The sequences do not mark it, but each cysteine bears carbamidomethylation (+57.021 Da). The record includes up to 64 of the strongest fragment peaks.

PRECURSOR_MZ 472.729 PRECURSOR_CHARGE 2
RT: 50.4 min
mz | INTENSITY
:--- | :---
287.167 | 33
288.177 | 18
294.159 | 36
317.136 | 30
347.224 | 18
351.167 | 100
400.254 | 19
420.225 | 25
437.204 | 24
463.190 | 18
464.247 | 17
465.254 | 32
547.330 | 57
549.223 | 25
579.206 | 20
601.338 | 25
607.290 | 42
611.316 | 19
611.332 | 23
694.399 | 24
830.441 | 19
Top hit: EGFFIGM(+15.99)K
Assignment confidence: fairly high
Mods: oxidation on M7; Molecular formula: C44H65N9O12S; Calculated mass: 943.4473 Da; Share of listed intensity explained: 28%; Backbone bonds with an ion: 3 of 7; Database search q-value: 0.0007; Precursor neutral mass: 943.443 Da
Labelled peaks:
y3 351.17
y4 464.25
y5 611.32
y4-CH4SO 400.25
b4-H2O 463.19

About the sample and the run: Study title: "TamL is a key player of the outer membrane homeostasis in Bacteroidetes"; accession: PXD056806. The sample was taken from Flavobacterium johnsoniae. Experimental condition: medium: CYE medium. Peptides were generated by digestion with trypsin. The measurements were made on timsTOF Pro.